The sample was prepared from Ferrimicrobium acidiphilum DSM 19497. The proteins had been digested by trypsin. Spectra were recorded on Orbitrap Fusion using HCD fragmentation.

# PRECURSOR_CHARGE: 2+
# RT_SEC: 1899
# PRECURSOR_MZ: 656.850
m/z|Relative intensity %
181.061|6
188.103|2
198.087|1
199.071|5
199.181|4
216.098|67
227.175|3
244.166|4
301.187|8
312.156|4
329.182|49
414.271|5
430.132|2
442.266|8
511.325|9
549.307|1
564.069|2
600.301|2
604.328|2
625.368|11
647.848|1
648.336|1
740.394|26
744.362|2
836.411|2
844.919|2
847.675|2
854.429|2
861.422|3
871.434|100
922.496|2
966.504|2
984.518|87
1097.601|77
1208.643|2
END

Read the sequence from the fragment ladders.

Precursor at m/z 656.850 and 2+, hence neutral mass 1311.685 Da.

With water plus a proton (19.018) as the starting point, the y ladder from the C-terminus reads:
y2 244.166: +225.148 = a gap consistent with K + P
y3 301.187: +57.021 = G
y4 414.271: +113.084 = L/I
y5 511.325: +97.054 = P
y6 625.368: +114.043 = N
y7 740.394: +115.026 = D
y8 871.434: +131.040 = M
y9 984.518: +113.084 = L/I
y10 1097.601: +113.083 = L/I
Delta (MH+ - last y): 215.09 = a gap consistent with N + T, or Q + S

With a proton (1.007) as the starting point, the b ladder from the N-terminus reads:
b2 216.098: +215.091 = a gap consistent with N + T, or Q + S
b3 329.182: +113.084 = L/I
b4 442.266: +113.084 = L/I

Sequence with mass gaps: (215.091 Da)LLMDNPLG(225.148 Da). L is written for L/I.

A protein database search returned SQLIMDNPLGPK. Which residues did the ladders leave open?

Gap 215.091 -> SQ (215.091)
Gap 225.148 -> PK (225.148)
Calculated mass 1311.686 Da; observed 1311.685 Da.

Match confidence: 0.99
Fragment annotation: y(2) = 244.166; y(3) = 301.187; y(4) = 414.271; y(5) = 511.325; y(6) = 625.368; y(7) = 740.394; y(8) = 871.434; y(9) = 984.518; y(10) = 1097.601; y(10)^2 = 549.307; b(2) = 216.098; b(3) = 329.182; b(4) = 442.266; y(9)-H2O = 966.504; y(11)-NH3 = 1208.643; y(11)-H2O^2 = 604.328; b(2)-H2O = 198.087; b(2)-NH3 = 199.071; b(3)-NH3 = 312.156; a(2) = 188.103; precursor-H2O^2 = 647.848; precursor-NH3^2 = 648.336; int LI-CO = 199.181; int LI = 227.175